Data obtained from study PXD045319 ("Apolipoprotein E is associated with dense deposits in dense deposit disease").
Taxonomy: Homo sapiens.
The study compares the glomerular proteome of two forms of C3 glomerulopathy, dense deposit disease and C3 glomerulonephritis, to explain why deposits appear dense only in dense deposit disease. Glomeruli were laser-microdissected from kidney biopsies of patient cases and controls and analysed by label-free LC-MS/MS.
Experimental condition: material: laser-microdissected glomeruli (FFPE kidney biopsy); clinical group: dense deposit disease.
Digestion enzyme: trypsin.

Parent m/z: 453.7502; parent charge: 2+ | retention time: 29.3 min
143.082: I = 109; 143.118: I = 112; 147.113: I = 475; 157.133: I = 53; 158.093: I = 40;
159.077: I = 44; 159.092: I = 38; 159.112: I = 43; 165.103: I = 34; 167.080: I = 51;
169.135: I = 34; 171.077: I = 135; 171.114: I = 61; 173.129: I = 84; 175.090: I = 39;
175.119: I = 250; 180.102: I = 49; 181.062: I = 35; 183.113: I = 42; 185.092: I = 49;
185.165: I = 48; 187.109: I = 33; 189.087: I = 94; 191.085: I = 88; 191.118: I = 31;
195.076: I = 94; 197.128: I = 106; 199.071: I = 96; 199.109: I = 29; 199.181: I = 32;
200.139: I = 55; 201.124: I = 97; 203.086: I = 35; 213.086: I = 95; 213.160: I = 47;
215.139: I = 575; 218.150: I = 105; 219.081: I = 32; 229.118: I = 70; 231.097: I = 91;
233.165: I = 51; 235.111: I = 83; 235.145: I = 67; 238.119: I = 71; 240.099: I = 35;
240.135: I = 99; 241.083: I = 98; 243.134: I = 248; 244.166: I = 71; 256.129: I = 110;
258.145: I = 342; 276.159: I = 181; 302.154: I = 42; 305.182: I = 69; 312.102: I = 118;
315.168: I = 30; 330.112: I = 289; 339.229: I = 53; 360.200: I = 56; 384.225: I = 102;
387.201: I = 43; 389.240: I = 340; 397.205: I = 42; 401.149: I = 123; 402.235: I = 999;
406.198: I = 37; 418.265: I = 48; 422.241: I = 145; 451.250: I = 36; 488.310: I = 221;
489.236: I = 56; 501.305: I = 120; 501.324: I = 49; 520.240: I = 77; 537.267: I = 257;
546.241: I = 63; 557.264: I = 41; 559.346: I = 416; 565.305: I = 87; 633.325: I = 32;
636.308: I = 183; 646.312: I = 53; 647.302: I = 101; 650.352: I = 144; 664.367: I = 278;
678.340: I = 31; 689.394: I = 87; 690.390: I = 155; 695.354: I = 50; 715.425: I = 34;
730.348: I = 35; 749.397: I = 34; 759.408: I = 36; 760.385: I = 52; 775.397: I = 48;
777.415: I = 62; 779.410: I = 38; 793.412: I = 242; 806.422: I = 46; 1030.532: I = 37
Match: LEYVPSAK [99%]
Mods: none; Elemental formula: C42H67N9O13; Mass error: +0.0 ppm; Cleavages seen: 7 of 7; Species: Homo sapiens; Neutral mass: 905.486 Da; Stretches of unproven order: none
Peak identities: 147.113 = y1, 200.139 = y2-H2O, 201.124 = y2-NH3, 215.139 = a2, 218.150 = y2, 238.119 = internal PSA-H2O, 243.134 = b2, 256.129 = internal PSA, 305.182 = y3, 384.225 = y4-H2O, 397.205 = y7^2, 402.235 = y4, 406.198 = b3, 489.236 = internal EYVP, 501.305 = y5, 664.367 = y6, 760.385 = b7, 775.397 = y7-H2O, 793.412 = y7